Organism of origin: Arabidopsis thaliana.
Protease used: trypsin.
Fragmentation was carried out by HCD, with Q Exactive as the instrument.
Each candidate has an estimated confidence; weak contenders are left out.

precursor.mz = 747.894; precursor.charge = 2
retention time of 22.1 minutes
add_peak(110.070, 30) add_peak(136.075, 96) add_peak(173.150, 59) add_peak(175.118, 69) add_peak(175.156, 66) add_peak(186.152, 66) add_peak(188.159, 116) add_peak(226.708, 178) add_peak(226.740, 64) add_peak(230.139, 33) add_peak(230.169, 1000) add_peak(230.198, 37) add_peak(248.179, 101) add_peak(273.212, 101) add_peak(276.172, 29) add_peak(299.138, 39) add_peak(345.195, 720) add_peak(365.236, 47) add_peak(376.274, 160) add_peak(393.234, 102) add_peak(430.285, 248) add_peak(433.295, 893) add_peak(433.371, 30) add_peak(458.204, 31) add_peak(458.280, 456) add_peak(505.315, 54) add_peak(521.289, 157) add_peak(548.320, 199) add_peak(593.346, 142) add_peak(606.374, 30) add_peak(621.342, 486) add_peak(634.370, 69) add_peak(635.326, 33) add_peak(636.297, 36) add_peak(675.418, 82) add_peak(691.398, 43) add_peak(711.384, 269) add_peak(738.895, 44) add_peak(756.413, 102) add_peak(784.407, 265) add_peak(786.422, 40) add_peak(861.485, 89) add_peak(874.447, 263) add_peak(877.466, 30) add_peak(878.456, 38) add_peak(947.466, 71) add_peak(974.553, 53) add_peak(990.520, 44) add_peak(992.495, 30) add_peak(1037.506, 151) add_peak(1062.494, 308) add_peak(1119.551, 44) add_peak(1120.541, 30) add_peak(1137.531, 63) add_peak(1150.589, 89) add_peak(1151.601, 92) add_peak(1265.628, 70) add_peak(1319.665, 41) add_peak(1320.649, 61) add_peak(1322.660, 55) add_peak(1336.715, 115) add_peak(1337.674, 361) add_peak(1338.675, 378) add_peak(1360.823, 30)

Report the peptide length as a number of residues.
8 residues long.

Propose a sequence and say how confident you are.
(tmt)-DLYYYN(deam)GK(tmt)
Estimated probability: 0.99

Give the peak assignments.
376.274 is y1, 433.295 is y2, 548.320 is y3, 711.384 is y4, 874.447 is y5, 1037.506 is y6, 1150.589 is y7, 345.195 is b1, 458.280 is b2, 621.342 is b3, 784.407 is b4, 947.466 is b5, 1062.494 is b6, 430.285 is a2, 593.346 is a3, 756.413 is a4, 738.895 is p-H2O++, 136.075 is immonium Y, 230.169 is tag ion, 1151.601 is y7 13C

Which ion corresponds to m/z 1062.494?
m/z 1062.494 is labelled b6, which refers to the first 6 residues (DLYYYN), charge 1+.

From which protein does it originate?
Glycine--tRNA ligase, mitochondrial 1 (At1g29880, O23627), residues 307 to 314 (other genes whose proteins hold it: 3).